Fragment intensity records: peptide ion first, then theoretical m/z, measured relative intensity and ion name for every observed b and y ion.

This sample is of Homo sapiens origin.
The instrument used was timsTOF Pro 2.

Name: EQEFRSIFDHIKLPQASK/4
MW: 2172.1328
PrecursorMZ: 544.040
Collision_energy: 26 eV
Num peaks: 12
258.108 55 b2
265.650 80 y5++
386.240 100 y7++
387.151 41 b3
511.311 84 y9++
530.293 80 y5
568.825 73 y10++
642.359 96 y11++
643.377 91 y6
645.299 58 b10++
765.889 77 b12++
771.472 29 y7

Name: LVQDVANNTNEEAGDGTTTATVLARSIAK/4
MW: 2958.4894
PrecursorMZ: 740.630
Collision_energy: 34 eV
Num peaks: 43
213.160 8 b2
323.206 10 y6++
341.218 16 b3
418.266 15 y4
429.282 13 y8++
456.245 35 b4
479.806 7 y9++
515.324 8 y10++
555.314 46 b5
565.848 13 y11++
574.367 10 y5
616.372 11 y12++
626.351 27 b6
645.404 7 y6
666.896 11 y13++
695.407 22 y14++
740.394 19 b7
752.920 31 y15++
758.488 10 y7
781.431 96 y16++
816.949 100 y17++
854.437 13 b8
857.557 10 y8
881.471 37 y18++
945.992 30 y19++
955.484 13 b9
958.604 7 y9
1003.013 31 y20++
1029.641 7 y10
1053.537 14 y21++
1069.527 6 b10
1110.559 16 y22++
1130.689 5 y11
1167.580 11 y23++
1198.570 6 b11
1203.099 10 y24++
1231.737 9 y12
1310.146 9 y26++
1327.612 5 b12
1332.785 4 y13
1389.806 7 y14
1504.833 6 y15
1561.854 4 y16

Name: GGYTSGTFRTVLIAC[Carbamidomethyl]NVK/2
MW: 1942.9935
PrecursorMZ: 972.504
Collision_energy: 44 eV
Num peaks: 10
246.181 57 y2
360.224 79 y3
520.255 100 y4
591.292 50 y5
704.376 17 y6
817.460 43 y7
1017.576 59 y9
1127.548 25 b11
1240.632 50 b12
1353.716 19 b13

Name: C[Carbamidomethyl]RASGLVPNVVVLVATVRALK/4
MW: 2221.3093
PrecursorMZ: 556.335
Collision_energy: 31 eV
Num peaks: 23
344.229 37 y6++
379.748 26 y7++
429.282 54 y8++
485.824 54 y9++
487.335 20 y4
532.230 3 b5
535.358 51 y10++
577.311 31 b11++
584.892 50 y11++
586.404 24 y5
634.427 44 y12++
645.314 100 b6
687.451 43 y6
691.448 35 y13++
739.974 37 y14++
744.382 70 b7
758.488 64 y7
857.557 40 y8
955.478 40 b9
970.641 33 y9
1054.546 28 b10
1069.709 24 y10
1168.778 20 y11

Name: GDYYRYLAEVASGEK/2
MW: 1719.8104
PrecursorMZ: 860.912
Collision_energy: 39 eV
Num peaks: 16
333.177 62 y3
420.209 59 y4
491.246 46 y5
499.182 53 b4
590.314 40 y6
655.283 75 b5
719.357 87 y7
790.394 62 y8
818.347 100 b6
903.478 77 y9
931.431 50 b7
1002.468 23 b8
1131.510 39 b9
1230.579 65 b10
1301.616 31 b11
1388.648 49 b12

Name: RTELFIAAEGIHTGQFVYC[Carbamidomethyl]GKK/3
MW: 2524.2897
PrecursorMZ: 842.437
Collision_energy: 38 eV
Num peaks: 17
416.240 56 b7++
516.280 86 b9++
655.323 42 y5
662.827 84 y11++
669.862 100 b12++
720.386 47 b13++
748.896 59 b14++
754.392 41 y6
760.435 53 b6
812.926 71 b15++
901.460 37 y7
902.509 42 b8
1029.519 43 y8
1031.552 32 b9
1086.540 38 y9
1187.588 36 y10
1201.658 22 b11

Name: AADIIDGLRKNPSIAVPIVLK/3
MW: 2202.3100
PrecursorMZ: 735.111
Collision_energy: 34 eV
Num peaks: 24
258.108 100 b3
260.197 57 y2
371.193 56 b4
518.842 55 y10++
569.402 41 y5
575.863 52 y11++
584.328 20 b11++
599.304 29 b6
632.854 79 b12++
676.370 53 b13++
739.508 52 y7
769.409 38 b8
817.965 46 b16++
852.592 59 y8
860.528 83 y16++
866.491 43 b17++
917.070 80 y17++
923.033 57 b18++
925.510 30 b9
939.624 42 y9
972.568 51 b19++
1031.125 51 y19++
1036.677 30 y10
1053.605 31 b10

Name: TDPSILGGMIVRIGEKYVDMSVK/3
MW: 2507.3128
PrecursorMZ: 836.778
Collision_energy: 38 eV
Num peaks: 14
333.213 7 y3
401.167 93 b4
464.254 70 y4
514.251 49 b5
627.335 67 b6
884.478 70 y15++
941.500 70 y17++
985.502 36 b10
998.042 56 y18++
1084.571 100 b11
1098.100 96 y20++
1146.626 91 y21++
1155.571 48 y10
1181.611 56 b22++

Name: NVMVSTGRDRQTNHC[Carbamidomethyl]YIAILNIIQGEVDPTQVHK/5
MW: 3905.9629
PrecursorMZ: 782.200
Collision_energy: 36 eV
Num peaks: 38
345.159 43 b3
355.203 86 y6++
383.240 37 y3
412.717 100 y7++
480.732 61 b9++
511.299 30 y4
555.283 54 y10++
612.346 44 y5
619.312 71 y11++
632.307 34 b6
675.854 82 y12++
709.399 38 y6
730.357 55 b13++
789.418 23 y14++
798.887 46 b14++
824.426 77 y7
845.430 34 b8
845.960 56 y15++
878.902 69 b15++
923.495 50 y8
938.020 30 y17++
994.562 44 y18++
1016.976 54 b17++
1052.494 50 b18++
1052.537 10 y9
1109.036 42 b19++
1109.559 29 y10
1116.558 38 b10
1165.578 35 b20++
1222.600 39 b21++
1224.639 49 y21++
1237.617 22 y11
1279.142 39 b22++
1281.660 43 y22++
1335.684 34 b23++
1399.713 36 b24++
1428.224 43 b25++
1688.863 5 y29++

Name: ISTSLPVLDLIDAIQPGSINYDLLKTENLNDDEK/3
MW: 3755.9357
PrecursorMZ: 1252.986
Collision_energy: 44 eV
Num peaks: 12
389.203 28 b4
502.287 58 b5
599.340 33 b6
698.408 28 b7
811.492 31 b8
1089.532 100 y19++
1152.688 5 b11
1153.561 38 y20++
1303.135 44 y23++
1359.677 82 y24++
1451.836 41 b14
1579.894 28 b15

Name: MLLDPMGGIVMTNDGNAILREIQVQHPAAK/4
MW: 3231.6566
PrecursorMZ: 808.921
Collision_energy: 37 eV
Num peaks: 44
245.132 22 b2
289.187 17 y3
358.216 29 b3
375.716 13 y7++
386.240 30 y4
473.243 60 b4
496.288 16 y9++
523.299 36 y5
570.296 5 b5
638.860 13 y11++
651.357 27 y6
695.402 29 y12++
701.336 22 b6
750.426 12 y7
751.944 16 y13++
758.358 30 b7
787.462 16 y14++
815.379 56 b8
844.484 14 y15++
872.995 45 y16++
878.484 12 y8
928.463 55 b9
930.508 52 y17++
987.529 72 y18++
991.568 9 y9
1027.531 23 b10
1038.053 100 y19++
1103.573 74 y20++
1120.611 10 y10
1121.555 4 b21++
1153.108 32 y21++
1158.572 24 b11
1178.097 7 b22++
1209.650 20 y22++
1238.161 16 y23++
1242.126 18 b23++
1259.620 14 b12
1266.671 15 y24++
1276.712 13 y11
1332.191 3 y25++
1373.663 8 b13
1380.718 3 y26++
1488.690 10 b14
1545.711 12 b15